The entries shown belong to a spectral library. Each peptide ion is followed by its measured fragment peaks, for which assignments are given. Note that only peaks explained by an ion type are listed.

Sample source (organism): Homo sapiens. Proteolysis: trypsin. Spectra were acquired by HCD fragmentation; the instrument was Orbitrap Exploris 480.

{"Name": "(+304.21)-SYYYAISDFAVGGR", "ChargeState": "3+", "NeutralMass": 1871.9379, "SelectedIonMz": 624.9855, "m_z": [112.0870,120.0808,136.0758,158.0927,175.1191,272.1612,289.1624,305.2148,388.2326,392.2467,555.3096,606.3358,690.3766,718.3718,721.3635,808.3946,881.4377,952.4744], "ab": [7,86,100,12,34,7,10,39,7,10,27,16,7,43,8,22,16,7], "assignment": ["imm R-17","imm F","imm Y","y1-17","y1","int. AIS","y3","tag ion","y4","b1","b2","y6","a3","b3","y7","y8","b4","b5"]}
Reliability: 99%

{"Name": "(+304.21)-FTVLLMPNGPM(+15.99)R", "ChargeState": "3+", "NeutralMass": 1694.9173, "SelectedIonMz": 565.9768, "m_z": [112.0871,120.0809,158.0926,175.1191,184.1083,212.1031,269.1244,305.2146,312.1666,335.6522,344.1660,355.2086,412.2303,424.2878,452.2829,476.2289,525.3361,526.2732,535.3198,553.3304,573.2450,590.2716,623.3257,624.4023,634.3884,652.3987,687.3240,737.4876,754.3663,765.4827,818.3655,867.4502,878.5667,980.5341], "ab": [2,3,2,10,2,5,4,8,3,4,6,2,11,4,23,7,3,16,13,52,2,9,100,15,14,91,24,6,18,62,3,12,10,3], "assignment": ["imm R-17","imm F","y1-17","y1","int. PN-28","int. PN","int. PNG","tag ion","y6-64^2+","y6-17^2+","y6^2+","y3-64","y4-64","a1","b1","y4","a2","y5-64","b2-18","b2","y5-17","y5","y6-64","a3","b3-18","b3","y6","a4","y7-64","b4","y7","y8-64","b5","y9-64"]}
Reliability: 99%

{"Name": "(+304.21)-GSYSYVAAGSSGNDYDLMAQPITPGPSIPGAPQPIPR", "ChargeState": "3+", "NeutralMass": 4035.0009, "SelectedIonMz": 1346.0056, "m_z": [136.0760,155.0817,175.1191,183.1494,185.0925,200.1033,211.1444,215.1394,226.1189,242.1137,255.1455,272.1720,294.1814,312.1921,339.1667,362.2367,374.1313,394.1249,436.2559,449.2684,451.2307,452.2526,482.3088,584.3350,612.3309,681.3528,692.3904,699.3636,707.4205,834.4333,844.4151,862.4266,915.5071,932.5311,961.4953,1032.5320,1045.6155,1103.5690,1160.5897,1229.7059,1247.6226,1286.7220,1366.7551,1383.7760,1484.8212,1620.7490,1694.9603,1695.9640], "ab": [6,9,5,19,4,4,16,5,14,3,8,19,6,15,9,5,4,3,7,8,8,6,12,4,12,5,3,23,25,11,8,43,6,100,50,41,5,29,11,9,6,7,5,63,9,3,36,44], "assignment": ["imm Y","int. PG","y1","int. PI-28","int. PS","int. AQ","int. PI","int. IT","int. QP","int. GPS","y2-17","y2","int. PIT-18","int. PIT","int. PGPS","b1","int. SGND","int. DYD","int. PQPI","b2","int. PGAPQ","int. PGPSI","y4","a3","b3","b4-18","y14^2+","b4","y6","a5","b5-18","b5","y9-17","y9","b6","b7","y10","b8","b9","y12","b10","y13","y14-17","y14","y15","b14","y17","y17 isotope"]}
Reliability: 99%

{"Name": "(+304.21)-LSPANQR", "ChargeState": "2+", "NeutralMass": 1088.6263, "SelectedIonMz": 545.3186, "m_z": [112.0870,158.0926,175.1191,256.1288,283.1401,286.1509,303.1776,305.2144,370.1721,390.3035,400.1941,411.1987,417.2204,418.2985,487.3189,505.3305,568.2830,585.3104,672.3423,673.4186], "ab": [27,27,100,9,20,23,15,39,13,19,20,15,8,35,13,50,26,21,11,13], "assignment": ["imm R-17","y1-17","y1","int. SPA","int. PAN","y2-17","y2","tag ion","int. SPAN","a1","y3-17","int. PANQ","y3","b1","b2-18","b2","y5-17","y5","y6","b4"]}
Reliability: 99%